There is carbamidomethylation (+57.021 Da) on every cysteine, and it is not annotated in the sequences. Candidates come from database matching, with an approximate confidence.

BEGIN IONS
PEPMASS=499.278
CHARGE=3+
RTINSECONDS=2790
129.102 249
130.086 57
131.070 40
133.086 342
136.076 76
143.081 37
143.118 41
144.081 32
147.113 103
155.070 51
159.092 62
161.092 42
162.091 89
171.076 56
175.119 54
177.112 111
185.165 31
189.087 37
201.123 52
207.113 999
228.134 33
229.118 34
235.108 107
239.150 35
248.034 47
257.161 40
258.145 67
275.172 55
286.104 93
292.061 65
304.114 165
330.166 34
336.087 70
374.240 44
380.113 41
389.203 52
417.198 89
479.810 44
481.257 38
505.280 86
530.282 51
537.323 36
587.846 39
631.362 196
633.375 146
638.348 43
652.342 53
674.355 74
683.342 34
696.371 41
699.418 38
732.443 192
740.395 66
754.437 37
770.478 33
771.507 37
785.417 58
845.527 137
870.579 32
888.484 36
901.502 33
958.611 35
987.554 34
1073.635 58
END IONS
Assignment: SFSTDLLVKMVQK
Reliability: secure
Matched intensity: 62% | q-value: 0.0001 | Order not shown by the fragments: S1-F2
Peak annotations: 129.102: y1-H2O, 130.086: y1-NH3, 147.113: y1, 161.092: int. ST-CO, 171.076: int. ST-H2O, 189.087: int. ST, 201.123: int. DL-CO, 207.113: a2, 228.134: int. VQ, 229.118: int. DL, 235.108: b2, 257.161: y2-H2O, 258.145: y2-NH3, 275.172: y2, 286.104: int. STD-H2O, 304.114: int. STD, 330.166: int. TDL, 374.240: y3, 417.198: int. STDL, 479.810: y8++, 505.280: y4, 537.323: y9++, 587.846: y10++, 631.362: y11++, 633.375: y5, 732.443: y6, 845.527: y7, 958.611: y8, 1073.635: y9

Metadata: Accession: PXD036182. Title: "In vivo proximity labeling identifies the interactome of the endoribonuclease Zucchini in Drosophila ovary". In terms of species, the sample is from Drosophila melanogaster. Sample conditions: material: ovary; genotype: transgenic Zucchini-TurboID; treatment: bait: Zucchini-TurboID; extract: streptavidin-enriched biotinylated peptides. Proteins were proteolysed with trypsin. Setup: Orbitrap Eclipse, HCD.